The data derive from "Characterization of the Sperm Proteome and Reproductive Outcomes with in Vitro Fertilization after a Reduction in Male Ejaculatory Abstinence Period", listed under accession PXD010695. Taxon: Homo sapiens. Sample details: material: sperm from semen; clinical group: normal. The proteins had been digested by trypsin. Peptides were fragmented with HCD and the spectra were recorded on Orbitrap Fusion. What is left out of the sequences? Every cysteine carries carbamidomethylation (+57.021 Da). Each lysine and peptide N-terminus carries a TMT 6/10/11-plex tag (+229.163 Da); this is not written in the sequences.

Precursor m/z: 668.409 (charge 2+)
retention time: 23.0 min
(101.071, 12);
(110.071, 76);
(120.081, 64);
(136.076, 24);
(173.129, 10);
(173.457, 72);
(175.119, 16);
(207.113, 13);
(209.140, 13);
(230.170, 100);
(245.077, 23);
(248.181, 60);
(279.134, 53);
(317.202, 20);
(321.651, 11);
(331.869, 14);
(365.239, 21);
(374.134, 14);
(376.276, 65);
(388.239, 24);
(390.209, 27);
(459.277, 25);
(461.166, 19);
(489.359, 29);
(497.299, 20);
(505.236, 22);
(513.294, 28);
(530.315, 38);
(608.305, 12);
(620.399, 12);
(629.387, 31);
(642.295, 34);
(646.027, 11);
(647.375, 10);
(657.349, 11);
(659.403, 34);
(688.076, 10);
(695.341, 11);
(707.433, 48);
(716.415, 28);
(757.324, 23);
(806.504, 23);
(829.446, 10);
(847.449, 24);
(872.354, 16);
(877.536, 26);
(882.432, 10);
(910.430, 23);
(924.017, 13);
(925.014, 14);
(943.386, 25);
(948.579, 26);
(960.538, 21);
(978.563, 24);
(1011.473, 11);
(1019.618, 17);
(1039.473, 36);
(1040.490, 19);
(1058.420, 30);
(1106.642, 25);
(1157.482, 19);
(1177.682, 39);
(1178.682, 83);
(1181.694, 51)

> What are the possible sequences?
SAAAVSMLK (confidence 99%)

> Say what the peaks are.
230.17 is intact tag, 317.20 is b1, 376.28 is y1, 388.24 is b2, 459.28 is b3, 489.36 is y2, 530.32 is b4, 620.40 is y3, 629.39 is b5, 659.40 is parent-H2O^2, 707.43 is y4, 716.42 is b6, 806.50 is y5, 829.45 is b7-H2O, 847.45 is b7, 877.54 is y6, 948.58 is y7, 960.54 is b8, 1019.62 is y8

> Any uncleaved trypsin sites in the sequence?
Zero missed sites.

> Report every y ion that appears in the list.
y1, y2, y3, y4, y5, y6, y7 and y8.

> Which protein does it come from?
Proteasome subunit alpha type-4 (PSMA4, P25789), residues 168 to 176.

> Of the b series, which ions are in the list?
b1, b2, b3, b4, b5, b6, b7 and b8.